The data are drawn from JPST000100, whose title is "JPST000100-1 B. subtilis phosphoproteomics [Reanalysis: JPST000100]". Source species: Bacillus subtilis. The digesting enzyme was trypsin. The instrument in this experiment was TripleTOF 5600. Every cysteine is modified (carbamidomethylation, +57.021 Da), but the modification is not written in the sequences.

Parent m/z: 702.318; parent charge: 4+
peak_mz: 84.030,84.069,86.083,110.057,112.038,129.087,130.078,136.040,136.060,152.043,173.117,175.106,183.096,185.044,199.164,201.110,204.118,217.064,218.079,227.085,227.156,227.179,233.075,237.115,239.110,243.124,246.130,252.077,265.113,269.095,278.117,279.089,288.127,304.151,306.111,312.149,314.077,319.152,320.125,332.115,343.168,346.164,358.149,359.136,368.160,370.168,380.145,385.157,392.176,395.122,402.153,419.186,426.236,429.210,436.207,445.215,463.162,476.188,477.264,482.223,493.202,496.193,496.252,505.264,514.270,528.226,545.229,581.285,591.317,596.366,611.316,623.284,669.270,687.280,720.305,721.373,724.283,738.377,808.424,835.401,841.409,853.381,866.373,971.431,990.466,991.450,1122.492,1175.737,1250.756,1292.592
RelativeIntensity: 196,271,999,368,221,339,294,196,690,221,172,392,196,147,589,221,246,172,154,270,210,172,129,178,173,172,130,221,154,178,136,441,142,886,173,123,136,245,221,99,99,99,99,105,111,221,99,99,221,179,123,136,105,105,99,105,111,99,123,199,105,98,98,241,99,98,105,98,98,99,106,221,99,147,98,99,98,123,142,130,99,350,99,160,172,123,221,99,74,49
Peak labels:
y(3) +DER	419.186
y(5) +GF	623.284
y(5)(2+)	312.149
y(7) +TE	853.381
y(18)(3+)	687.280
b(2) +II	227.179
b(4) +YD	505.264
y(6)-17(2+)	368.160
Best candidate: IIYDIESDSGVDTYNMHTEGFDER (90%)
Mods: none | Elemental formula: C120H176N30O46S | Calculated monoisotopic mass: 2805.2076 Da | Measured neutral mass: 2805.243 Da | Order not fixed by the main ion series: Y3-D4, I5-E6, S7-H17, T18-E19, G20-F21, D22-R24